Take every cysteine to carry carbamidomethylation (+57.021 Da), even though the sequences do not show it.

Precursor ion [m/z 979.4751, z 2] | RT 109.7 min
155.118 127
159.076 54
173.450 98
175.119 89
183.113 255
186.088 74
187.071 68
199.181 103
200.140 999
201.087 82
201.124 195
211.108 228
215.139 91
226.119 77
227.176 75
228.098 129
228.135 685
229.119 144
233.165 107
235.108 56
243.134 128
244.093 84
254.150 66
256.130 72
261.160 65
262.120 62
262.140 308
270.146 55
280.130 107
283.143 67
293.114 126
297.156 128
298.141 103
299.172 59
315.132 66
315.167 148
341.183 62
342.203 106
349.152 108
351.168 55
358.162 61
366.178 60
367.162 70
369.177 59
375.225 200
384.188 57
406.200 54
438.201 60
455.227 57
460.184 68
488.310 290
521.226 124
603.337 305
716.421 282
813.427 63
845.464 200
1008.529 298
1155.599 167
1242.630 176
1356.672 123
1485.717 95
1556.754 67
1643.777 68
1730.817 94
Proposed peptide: NLSSAENSFYELDLLDK (99%)
Modifications: none
Precursor error: +2.0 ppm
Intensity explained: 79%
Bond coverage: 14 of 16
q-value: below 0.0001
Taxon: Fusobacterium nucleatum
Residues the ladder does not order: N1-L2, D16-K17
Peaks accounted for: y2 at 262.140 | y3 at 375.225 | y4 at 488.310 | y5 at 603.337 | y6 at 716.421 | y7 at 845.464 | y8 at 1008.529 | y9 at 1155.599 | y10 at 1242.630 | y11 at 1356.672 | y12 at 1485.717 | y13 at 1556.754 | y14 at 1643.777 | y15 at 1730.817 | b2 at 228.135 | b3 at 315.167 | b2-NH3 at 211.108 | b3-H2O at 297.156 | b3-NH3 at 298.141 | b4-H2O at 384.188 | b5-H2O at 455.227 | a2 at 200.140 | int SA at 159.076 | int LS-H2O at 183.113 | int LL-CO at 199.181 | int AE at 201.087 | int LS at 201.124 | int EL-CO at 215.139 | int LL at 227.176 | int LD at 229.119 | int SF at 235.108 | int EL at 243.134 | int EN at 244.093 | int YE at 293.114 | int AEN at 315.132 | int LDL at 342.203 | int NSF at 349.152 | int ELD at 358.162 | int YEL at 406.200 | int YELD at 521.226

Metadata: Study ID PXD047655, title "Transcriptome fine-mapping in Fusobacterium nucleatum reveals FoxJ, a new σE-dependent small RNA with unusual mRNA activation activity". Origin (species): Fusobacterium nucleatum subsp. nucleatum ATCC 23726. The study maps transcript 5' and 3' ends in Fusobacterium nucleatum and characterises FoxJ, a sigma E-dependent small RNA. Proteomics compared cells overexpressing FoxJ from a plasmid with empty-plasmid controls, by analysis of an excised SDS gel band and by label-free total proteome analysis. Conditions of this sample: strain: ATCC 23726; material: cells; genome: NZ_CP028109.1. Digestion of the proteins employed trypsin. The instrument in this experiment was Orbitrap Fusion; ions were fragmented by HCD.